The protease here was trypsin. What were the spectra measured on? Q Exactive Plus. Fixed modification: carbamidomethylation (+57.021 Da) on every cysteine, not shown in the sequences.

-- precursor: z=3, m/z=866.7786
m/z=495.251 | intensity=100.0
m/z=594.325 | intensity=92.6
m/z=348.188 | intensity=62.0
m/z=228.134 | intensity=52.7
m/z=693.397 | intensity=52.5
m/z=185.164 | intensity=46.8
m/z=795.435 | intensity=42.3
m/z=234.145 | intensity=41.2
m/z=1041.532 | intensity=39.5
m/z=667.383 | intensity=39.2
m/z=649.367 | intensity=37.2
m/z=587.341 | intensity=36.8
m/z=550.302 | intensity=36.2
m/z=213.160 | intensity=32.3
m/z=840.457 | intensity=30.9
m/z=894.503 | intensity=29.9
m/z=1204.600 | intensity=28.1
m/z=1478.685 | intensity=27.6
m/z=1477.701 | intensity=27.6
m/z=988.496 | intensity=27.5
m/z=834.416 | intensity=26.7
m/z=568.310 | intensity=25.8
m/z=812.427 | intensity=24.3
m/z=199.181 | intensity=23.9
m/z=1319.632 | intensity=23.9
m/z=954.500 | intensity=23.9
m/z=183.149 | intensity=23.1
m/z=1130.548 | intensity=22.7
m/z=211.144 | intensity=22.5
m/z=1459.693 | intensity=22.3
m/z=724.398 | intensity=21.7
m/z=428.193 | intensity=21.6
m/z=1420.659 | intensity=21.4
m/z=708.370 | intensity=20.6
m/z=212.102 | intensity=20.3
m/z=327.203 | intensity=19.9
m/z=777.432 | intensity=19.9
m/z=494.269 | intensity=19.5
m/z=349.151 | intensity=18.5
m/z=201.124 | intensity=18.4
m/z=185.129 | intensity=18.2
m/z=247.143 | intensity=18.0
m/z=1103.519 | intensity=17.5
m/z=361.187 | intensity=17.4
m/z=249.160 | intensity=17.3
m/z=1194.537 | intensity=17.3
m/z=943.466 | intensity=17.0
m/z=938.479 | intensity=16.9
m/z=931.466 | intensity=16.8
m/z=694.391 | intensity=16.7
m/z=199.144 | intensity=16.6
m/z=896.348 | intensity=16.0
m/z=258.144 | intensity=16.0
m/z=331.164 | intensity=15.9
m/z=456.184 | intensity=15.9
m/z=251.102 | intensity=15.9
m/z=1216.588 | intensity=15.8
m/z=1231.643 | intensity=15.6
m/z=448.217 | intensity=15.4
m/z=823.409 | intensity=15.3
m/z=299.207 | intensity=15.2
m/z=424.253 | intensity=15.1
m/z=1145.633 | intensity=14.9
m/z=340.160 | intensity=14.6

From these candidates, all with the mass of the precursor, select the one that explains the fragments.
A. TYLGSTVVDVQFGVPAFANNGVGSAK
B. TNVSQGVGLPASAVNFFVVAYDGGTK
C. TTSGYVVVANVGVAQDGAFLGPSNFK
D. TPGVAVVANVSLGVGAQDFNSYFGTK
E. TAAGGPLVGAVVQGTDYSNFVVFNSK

TAAGGPLVGAVVQGTDYSNFVVFNSK, choice E.

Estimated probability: 0.99
Ion assignments: 234.145 -> y2, 348.188 -> y3, 495.251 -> y4, 594.325 -> y5, 693.397 -> y6, 840.457 -> y7, 954.500 -> y8, 1041.532 -> y9, 1204.600 -> y10, 1319.632 -> y11, 1420.659 -> y12, 1477.701 -> y13, 568.310 -> b7, 667.383 -> b8, 724.398 -> b9, 795.435 -> b10, 894.503 -> b11, 331.164 -> y3-17, 1459.693 -> y13-18, 340.160 -> b5-18, 550.302 -> b7-18, 649.367 -> b8-18, 777.432 -> b10-18, 183.149 -> PL-28 internal, 185.164 -> LV-28 internal, 199.144 -> VV internal, 211.144 -> PL internal, 212.102 -> GGP internal, 213.160 -> LV internal, 228.134 -> VQ internal, 247.143 -> FV internal, 251.102 -> YS internal, 327.203 -> VVQ internal, 349.151 -> SNF internal, 361.187 -> NFV internal, 448.217 -> SNFV internal